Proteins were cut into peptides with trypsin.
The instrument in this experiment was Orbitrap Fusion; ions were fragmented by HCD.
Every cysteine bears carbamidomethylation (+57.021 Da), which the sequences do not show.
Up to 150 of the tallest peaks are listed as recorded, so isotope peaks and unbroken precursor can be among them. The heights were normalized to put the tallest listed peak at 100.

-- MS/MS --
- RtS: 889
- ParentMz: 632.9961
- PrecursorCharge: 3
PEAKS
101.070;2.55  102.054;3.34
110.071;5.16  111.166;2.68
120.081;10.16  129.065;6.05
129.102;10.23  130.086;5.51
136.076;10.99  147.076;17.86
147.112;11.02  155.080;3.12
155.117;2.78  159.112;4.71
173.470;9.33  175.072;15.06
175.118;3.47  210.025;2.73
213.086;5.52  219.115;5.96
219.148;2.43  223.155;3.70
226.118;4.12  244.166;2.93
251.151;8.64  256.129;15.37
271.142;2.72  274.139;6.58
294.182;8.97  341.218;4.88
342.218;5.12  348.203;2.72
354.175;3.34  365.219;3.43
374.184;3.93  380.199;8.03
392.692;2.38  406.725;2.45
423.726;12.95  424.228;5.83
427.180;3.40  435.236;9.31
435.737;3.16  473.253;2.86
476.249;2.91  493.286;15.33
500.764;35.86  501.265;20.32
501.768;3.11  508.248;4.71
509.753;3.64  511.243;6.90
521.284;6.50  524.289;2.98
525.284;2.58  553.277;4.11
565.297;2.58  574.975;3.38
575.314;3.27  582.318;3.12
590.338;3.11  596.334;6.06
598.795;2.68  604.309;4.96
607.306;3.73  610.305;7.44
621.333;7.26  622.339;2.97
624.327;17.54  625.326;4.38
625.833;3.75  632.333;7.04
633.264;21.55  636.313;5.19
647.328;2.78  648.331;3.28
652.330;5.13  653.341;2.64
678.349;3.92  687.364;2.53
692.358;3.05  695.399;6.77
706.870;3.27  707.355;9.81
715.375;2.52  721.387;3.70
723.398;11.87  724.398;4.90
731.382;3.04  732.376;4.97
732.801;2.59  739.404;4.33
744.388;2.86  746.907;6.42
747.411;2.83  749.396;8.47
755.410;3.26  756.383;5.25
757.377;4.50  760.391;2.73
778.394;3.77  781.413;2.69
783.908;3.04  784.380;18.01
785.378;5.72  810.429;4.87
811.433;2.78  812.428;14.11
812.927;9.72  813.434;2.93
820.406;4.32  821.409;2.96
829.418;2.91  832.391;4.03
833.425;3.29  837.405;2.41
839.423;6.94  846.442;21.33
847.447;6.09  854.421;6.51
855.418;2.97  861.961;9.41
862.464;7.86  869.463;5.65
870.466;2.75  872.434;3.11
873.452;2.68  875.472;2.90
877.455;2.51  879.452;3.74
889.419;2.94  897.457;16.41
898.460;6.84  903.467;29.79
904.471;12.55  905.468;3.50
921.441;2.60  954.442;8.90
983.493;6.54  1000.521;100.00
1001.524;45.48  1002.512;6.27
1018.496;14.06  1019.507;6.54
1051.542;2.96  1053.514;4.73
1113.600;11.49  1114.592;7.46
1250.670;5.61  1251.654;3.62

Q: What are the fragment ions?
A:
147.112 → y1 +K
294.182 → y2 +F
365.219 → y3 +A
493.286 → y4 +Q
621.333 → y5 +Q
749.396 → y6 +Q
846.442 → y7 +P
423.726 → y7 2+
903.467 → y8 +G
1000.521 → y9 +P
500.764 → y9 2+
1113.600 → y10 +L
1250.670 → y11 +H
746.907 → y12 2+ +K[GG]
812.428 → y13 2+ +M
861.961 → y14 2+ +V
574.975 → y14 3+
175.072 → b2 +SS
274.139 → b3 +V
647.328 → b5 +MK[GG]
784.380 → b6 +H
392.692 → b6 2+
897.457 → b7 +L
1051.542 → b9 +PG
129.102 → y1-H2O
130.086 → y1-NH3
476.249 → y4-NH3
604.309 → y5-NH3
732.376 → y6-NH3
829.418 → y7-NH3
983.493 → y9-NH3
256.129 → b3-H2O
879.452 → b7-H2O
147.076 → a2
756.383 → a6
869.463 → a7
155.080 → int PG
219.115 → int AF
223.155 → int HL-CO
226.118 → int PQ
251.151 → int HL
348.203 → int HLP
354.175 → int PQQ
374.184 → int MK[GG]
473.253 → int VMK[GG]
508.248 → int PGPQQ
511.243 → int MK[GG]H
553.277 → int PQQQA
590.338 → int K[GG]HLP
624.327 → int MK[GG]HL
636.313 → int PGPQQQ
101.070 → imm(Q)
110.071 → imm(H)
120.081 → imm(F)
424.228 → y7 2+ isotope
501.265 → y9 2+ isotope
501.768 → y9 2+ 2nd isotope
575.314 → y14 3+ isotope
622.339 → y5 isotope
625.326 → int MK[GG]HL isotope
747.411 → y12 2+ isotope
785.378 → b6 isotope
812.927 → y13 2+ isotope
813.434 → y13 2+ 2nd isotope
847.447 → y7 isotope
862.464 → y14 2+ isotope
870.466 → a7 isotope
898.460 → b7 isotope
904.471 → y8 isotope
905.468 → y8 2nd isotope
1001.524 → y9 isotope

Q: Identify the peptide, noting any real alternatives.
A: SSVMK[GG]HLPGPQQQAFK
P(correct): 0.99
Also possible: -